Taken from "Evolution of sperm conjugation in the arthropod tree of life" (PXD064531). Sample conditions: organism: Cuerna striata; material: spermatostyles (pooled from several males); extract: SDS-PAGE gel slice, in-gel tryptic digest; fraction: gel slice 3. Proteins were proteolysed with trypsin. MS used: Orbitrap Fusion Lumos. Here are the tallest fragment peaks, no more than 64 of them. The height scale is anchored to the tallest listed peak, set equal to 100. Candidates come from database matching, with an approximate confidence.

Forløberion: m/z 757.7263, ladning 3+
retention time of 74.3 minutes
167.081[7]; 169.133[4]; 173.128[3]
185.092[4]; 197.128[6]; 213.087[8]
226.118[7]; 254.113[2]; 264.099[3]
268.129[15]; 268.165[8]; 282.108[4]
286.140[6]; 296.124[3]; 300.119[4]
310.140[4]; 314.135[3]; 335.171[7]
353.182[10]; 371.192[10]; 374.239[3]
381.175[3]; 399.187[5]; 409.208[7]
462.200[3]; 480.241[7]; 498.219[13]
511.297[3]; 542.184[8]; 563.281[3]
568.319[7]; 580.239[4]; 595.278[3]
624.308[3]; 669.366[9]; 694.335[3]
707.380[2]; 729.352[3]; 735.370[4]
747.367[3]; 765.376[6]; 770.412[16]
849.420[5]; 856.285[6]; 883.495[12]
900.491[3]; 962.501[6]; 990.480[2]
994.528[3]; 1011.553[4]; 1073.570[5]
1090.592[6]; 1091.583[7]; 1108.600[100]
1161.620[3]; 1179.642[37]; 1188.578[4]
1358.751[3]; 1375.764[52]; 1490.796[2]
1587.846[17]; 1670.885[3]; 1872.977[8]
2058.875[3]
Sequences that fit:
  [Gln->pyro-Glu]-QSTVPSTPDPVAPQLTTGHNLK | near certain, 99%
Mass error: +1.2 ppm | Share of listed intensity explained: 80% | Cleavages seen: 14 of 21 | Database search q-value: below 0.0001 | Precursor neutral mass: 2270.157 Da
Ion assignments: [(167.081, "internal-PS-H2O"), (169.133, "internal-VP-CO"), (185.092, "internal-PS"), (197.128, "internal-VP"), (213.087, "internal-PD"), (226.118, "internal-PQ"), (268.129, "internal-PST-H2O"), (268.165, "internal-PVA"), (282.108, "b3-H2O+"), (286.140, "internal-PST"), (296.124, "internal-TPD-H2O"), (300.119, "b3+"), (310.140, "internal-PDP"), (314.135, "internal-TPD"), (371.192, "a4+"), (374.239, "y3+"), (381.175, "b4-H2O+"), (399.187, "b4+"), (409.208, "internal-PDPV"), (480.241, "internal-PDPVA"), (498.219, "internal-PSTPD"), (511.297, "y4+"), (568.319, "y5+"), (669.366, "y6+"), (770.412, "y7+"), (883.495, "y8+"), (994.528, "y9-NH3+"), (1011.553, "y9+"), (1090.592, "y10-H2O+"), (1091.583, "y10-NH3+"), (1108.600, "y10+"), (1179.642, "y11+"), (1358.751, "y13-NH3+"), (1375.764, "y13+"), (1490.796, "y14+"), (1587.846, "y15+"), (1670.885, "y16-H2O+"), (1872.977, "y18+")]